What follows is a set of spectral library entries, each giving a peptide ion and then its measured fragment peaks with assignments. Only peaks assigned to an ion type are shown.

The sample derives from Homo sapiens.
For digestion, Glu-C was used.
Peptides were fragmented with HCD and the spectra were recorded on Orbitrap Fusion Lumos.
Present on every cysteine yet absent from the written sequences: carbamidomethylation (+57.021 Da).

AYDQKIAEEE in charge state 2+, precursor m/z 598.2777
86.10 4 <imm L/I>
102.06 14 <imm E>
130.05 10 <y1-H2O>
136.08 69 <imm Y>
148.06 41 <y1>
201.09 6 <int AE>
207.11 100 <a2>
235.11 21 <b2>
244.09 11 <int DQ>
259.09 38 <y2-H2O>
277.10 8 <y2>
279.10 7 <int YD>
330.13 3 <int AEE>
350.14 7 <b3>
372.19 7 <int DQK>
478.19 5 <b4>
485.27 12 <int DQKI>
701.36 4 <b6-H2O>
718.36 5 <y6>
719.37 14 <b6>
961.45 9 <y8>
Certainty: firm

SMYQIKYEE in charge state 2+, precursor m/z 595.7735
102.06 6 <imm E>
130.05 8 <y1-H2O>
136.08 90 <imm Y>
148.06 30 <y1>
191.09 100 <a2>
219.08 44 <b2>
242.19 21 <int IK>
259.09 15 <y2-H2O>
265.12 6 <int YE-CO>
275.10 6 <int YE-H2O>
292.13 61 <int YQ>
293.11 15 <int YE>
382.14 11 <b3>
405.21 16 <int YQI>
405.25 6 <int IKY>
421.21 6 <int KYE>
440.17 11 <y3>
510.20 10 <b4>
533.31 11 <int YQIK>
534.30 5 <int IKYE>
568.26 50 <y4>
623.29 6 <b5>
681.35 52 <y5>
791.39 13 <y6-H2O>
792.38 22 <y6-NH3>
809.41 19 <y6>
914.45 7 <b7>
972.47 33 <y7>
Certainty: firm

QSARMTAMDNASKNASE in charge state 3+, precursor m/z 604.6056
104.05 42 <imm M>
130.05 27 <y1-H2O>
148.06 100 <y1>
186.09 26 <int NA>
216.13 22 <int SK>
217.08 19 <y2-H2O>
230.08 20 <int DN>
235.09 69 <y2>
247.08 17 <int MD>
364.68 26 <b7-H2O²⁺>
401.21 31 <int NASK>
426.21 21 <b4-NH3>
487.71 56 <b9-H2O²⁺>
544.74 41 <b10-H2O²⁺>
548.27 30 <y5>
580.75 23 <b11-NH3²⁺>
598.60 27 <prec-H2O³⁺>
598.94 41 <prec-NH3³⁺>
635.30 99 <y6>
658.30 30 <b6-NH3>
675.33 19 <b6>
706.34 43 <y7>
718.37 16 <a7>
729.34 93 <b7-NH3>
745.34 17 <b14-NH3²⁺>
746.36 78 <b7>
820.38 30 <y8>
860.38 24 <b8-NH3>
877.40 32 <b8>
935.41 30 <y9>
975.41 35 <b9-NH3>
992.43 56 <b9>
Certainty: firm

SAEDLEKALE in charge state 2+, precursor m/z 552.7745
84.05 31 <imm E-H2O>
84.08 61 <imm K-NH3>
86.10 100 <imm L/I>
102.06 36 <imm E>
130.05 32 <y1-H2O>
131.08 45 <a2>
148.06 97 <y1>
159.08 38 <b2>
261.15 11 <y2>
460.28 13 <y4>
589.33 12 <y5>
702.41 8 <y6>
817.44 13 <y7>
844.41 16 <b8>
946.48 12 <y8>
Certainty: firm